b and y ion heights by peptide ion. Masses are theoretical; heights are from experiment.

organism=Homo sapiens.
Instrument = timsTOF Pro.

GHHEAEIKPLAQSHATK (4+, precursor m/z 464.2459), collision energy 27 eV
371.696 96 y7^2
476.764 63 y9^2
532.226 75 b5
543.289 100 y5
661.269 51 b6
671.347 80 y6
742.384 47 y7
774.353 33 b7
855.468 45 y8
952.521 41 y9

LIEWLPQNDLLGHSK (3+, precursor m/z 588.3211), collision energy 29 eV
356.218 77 b3
371.204 34 y3
541.309 74 y5
542.297 56 b4
554.791 78 y10^2
654.393 38 y6
655.381 72 b5
752.434 43 b6
768.894 71 y13^2
769.420 43 y7
883.463 100 y8
1108.575 41 y10
1109.563 62 b9
1221.659 44 y11
1222.647 55 b10

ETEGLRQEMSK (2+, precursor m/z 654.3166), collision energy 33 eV
231.098 43 b2
234.145 47 y2
365.185 100 y3
530.246 29 b5
622.286 53 y5
686.347 6 b6
778.388 87 y6
814.405 56 b7
891.472 65 y7
943.448 70 b8
948.493 79 y8
1074.488 41 b9
1077.536 37 y9
1161.521 78 b10
1178.583 35 y10

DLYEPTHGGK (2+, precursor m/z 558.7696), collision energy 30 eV
398.215 100 y4
499.262 53 y5
521.224 24 b4
596.315 57 y6
725.358 53 y7
888.421 38 y8

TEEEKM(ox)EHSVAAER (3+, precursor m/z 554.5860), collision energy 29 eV
385.201 100 y7^2
446.236 30 y4
545.304 38 y5
559.227 50 b9^2
587.288 66 y10^2
632.336 62 y6
716.330 48 y12^2
769.395 29 y7
898.438 18 y8

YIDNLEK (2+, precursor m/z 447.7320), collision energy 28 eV
389.239 74 y3
392.182 70 b3
618.309 75 y5
619.309 100 b5
731.393 52 y6

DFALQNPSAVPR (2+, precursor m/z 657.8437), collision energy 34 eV
263.103 34 b2
272.172 28 y2
334.140 58 b3
371.240 21 y3
442.277 33 y4
447.224 28 b4
529.309 33 y5
575.282 8 b5
626.362 50 y6
689.325 17 b6
740.405 100 y7
868.464 37 y8
981.548 42 y9
1043.516 29 b10
1052.585 18 y10

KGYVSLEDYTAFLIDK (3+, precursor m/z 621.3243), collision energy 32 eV
262.140 58 y2
448.255 100 b4
488.308 54 y4
535.287 41 b5
614.298 69 b11^2
635.376 30 y5
648.372 43 b6
706.413 47 y6
757.393 32 y13^2
777.414 34 b7
807.461 35 y7
892.441 13 b8
970.524 20 y8
1055.504 33 b9

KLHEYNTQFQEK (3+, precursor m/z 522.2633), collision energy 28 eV
276.155 53 y2
379.245 65 b3
390.698 85 y6^2
393.201 100 b6^2
404.214 59 y3
443.725 62 b7^2
508.288 38 b4
551.282 70 y4
671.351 53 b5
679.341 70 y5
780.389 56 y6

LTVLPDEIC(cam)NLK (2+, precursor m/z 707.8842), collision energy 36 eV
215.139 69 b2
314.207 87 b3
534.270 41 y4
776.397 54 y6
881.498 43 b8
891.424 51 y7
988.477 100 y8
1101.561 60 y9
1200.629 40 y10
1301.677 28 y11

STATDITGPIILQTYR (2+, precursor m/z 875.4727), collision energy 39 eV
361.172 64 b4
476.199 59 b5
567.289 83 y4
589.283 90 b6
680.373 53 y5
690.330 41 b7
747.352 68 b8
793.457 98 y6
844.405 81 b9
957.489 79 b10
1003.594 66 y8
1060.615 83 y9
1070.573 60 b11
1161.663 40 y10
1274.747 56 y11
1389.774 100 y12
1490.821 19 y13
1561.858 84 y14

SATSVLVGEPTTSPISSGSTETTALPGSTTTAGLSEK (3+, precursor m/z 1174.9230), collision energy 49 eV
363.187 91 y3
559.309 7 b6
574.793 44 y12^2
604.330 88 y6
631.335 85 y13^2
658.377 66 b7
715.398 50 b8
844.441 57 b9
907.473 43 y9
1051.527 56 y11
1148.579 100 y12
1230.621 32 b13
1261.663 6 y13
1332.701 31 y14
1340.164 82 y28^2
1433.196 61 y30^2
1433.748 41 y15
1440.758 22 b15

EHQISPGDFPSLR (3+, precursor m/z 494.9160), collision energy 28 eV
267.109 58 b2
375.235 34 y3
395.167 84 b3
432.696 43 b8^2
444.732 55 y8^2
472.288 82 y4
508.251 29 b4
595.283 42 b5
598.273 23 b11^2
619.356 24 y5
677.349 13 y12^2
734.383 100 y6
749.358 29 b7
791.405 62 y7
864.385 31 b8
888.457 22 y8
975.489 13 y9
1011.453 32 b9

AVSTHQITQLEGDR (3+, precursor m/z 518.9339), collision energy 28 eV
476.210 80 y4
589.294 50 y5
624.310 66 b6
690.841 100 b13^2
717.353 68 y6
818.400 64 y7
1059.543 32 y9